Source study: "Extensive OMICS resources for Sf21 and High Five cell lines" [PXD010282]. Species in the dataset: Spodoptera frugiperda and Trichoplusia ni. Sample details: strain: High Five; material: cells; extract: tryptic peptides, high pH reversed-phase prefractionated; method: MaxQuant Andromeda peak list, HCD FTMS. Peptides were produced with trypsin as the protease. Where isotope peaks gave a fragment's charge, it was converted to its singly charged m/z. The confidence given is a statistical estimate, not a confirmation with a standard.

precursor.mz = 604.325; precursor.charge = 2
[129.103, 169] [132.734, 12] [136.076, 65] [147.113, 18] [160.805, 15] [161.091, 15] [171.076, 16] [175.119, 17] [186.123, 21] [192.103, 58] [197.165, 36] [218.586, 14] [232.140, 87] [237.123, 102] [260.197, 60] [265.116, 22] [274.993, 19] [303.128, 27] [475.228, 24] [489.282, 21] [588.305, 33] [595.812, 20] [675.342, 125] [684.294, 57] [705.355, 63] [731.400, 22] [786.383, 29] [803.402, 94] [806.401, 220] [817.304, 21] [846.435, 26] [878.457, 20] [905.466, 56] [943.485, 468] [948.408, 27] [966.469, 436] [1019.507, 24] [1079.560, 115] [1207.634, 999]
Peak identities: 966.47 [y8], 675.34 [y6], 1079.56 [y9], 803.40 [y7], 232.14 [y2], 136.08 [imm. Y], 588.31 [y5], 786.38 [y7-NH3], 475.23 [y4], 595.81 [precursor-NH3++], 175.12 [y1]
Candidates, best first:
* KIYQSIQDGR [99%]
Modifications: none | Share of listed intensity explained: 28% | Bonds covered: 8 of 9 | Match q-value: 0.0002 | Precursor neutral mass: 1206.635 Da | Order not fixed by the main ion series: Q7-D8